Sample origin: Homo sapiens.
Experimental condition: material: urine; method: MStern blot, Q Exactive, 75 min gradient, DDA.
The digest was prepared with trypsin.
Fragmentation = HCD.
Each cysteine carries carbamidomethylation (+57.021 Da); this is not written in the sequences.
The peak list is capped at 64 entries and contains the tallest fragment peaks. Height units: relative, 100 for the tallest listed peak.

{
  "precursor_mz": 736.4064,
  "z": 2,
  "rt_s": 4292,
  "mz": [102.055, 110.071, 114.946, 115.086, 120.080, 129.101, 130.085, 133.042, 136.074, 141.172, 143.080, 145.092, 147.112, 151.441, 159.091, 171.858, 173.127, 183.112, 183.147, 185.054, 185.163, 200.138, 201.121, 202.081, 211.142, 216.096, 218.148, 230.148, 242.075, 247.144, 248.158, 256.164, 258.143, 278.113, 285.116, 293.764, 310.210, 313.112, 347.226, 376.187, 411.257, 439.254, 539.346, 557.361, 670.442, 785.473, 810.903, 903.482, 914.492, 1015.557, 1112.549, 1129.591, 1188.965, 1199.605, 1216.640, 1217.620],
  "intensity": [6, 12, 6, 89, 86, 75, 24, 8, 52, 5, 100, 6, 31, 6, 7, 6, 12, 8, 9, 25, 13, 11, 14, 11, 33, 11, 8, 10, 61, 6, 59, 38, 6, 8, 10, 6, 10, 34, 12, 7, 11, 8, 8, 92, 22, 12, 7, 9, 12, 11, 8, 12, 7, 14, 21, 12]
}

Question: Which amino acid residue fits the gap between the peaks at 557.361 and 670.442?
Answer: The step is 113.081; leucine or isoleucine (L/I) has residue mass 113.084 and matches it.

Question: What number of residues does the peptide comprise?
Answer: Number of residues: 13.

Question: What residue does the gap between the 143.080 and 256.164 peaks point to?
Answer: The residue matching the gap of 113.084 is leucine or isoleucine (L/I), residue mass 113.084.

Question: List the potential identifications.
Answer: {"[Carbamyl]-VLSNTEDLPLVTK": "99%"}

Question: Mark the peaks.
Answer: y1 147.112, y2 248.158, y3 347.226, y5 557.361, y6 670.442, y7 785.473, y9 1015.557, y10 1129.591, y11 1216.640, b1 143.080, b2 256.164, y1-18 129.101, y1-17 130.085, y2-18 230.148, y5-18 539.346, y11-17 1199.605, a1 115.086, int. LS-28 173.127, int. LS-18 183.112, int. LP-28 183.147, int. LS 201.121, int. SN 202.081, int. LP 211.142, int. NT 216.096, int. PLV 310.210, int. PLVT 411.257, int. DLPL 439.254, immonium E 102.055

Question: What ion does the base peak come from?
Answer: You are looking at b1 at m/z 143.080, which corresponds to the first residue (V), charge 1+.

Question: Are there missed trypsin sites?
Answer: It has none.

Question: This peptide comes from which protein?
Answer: Secreted Ly-6/uPAR domain-containing protein 2 (SLURP2, P0DP57), residues 54 to 66.

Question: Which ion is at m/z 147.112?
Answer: It is y1 at m/z 147.112: the last residue (K), charge 1+.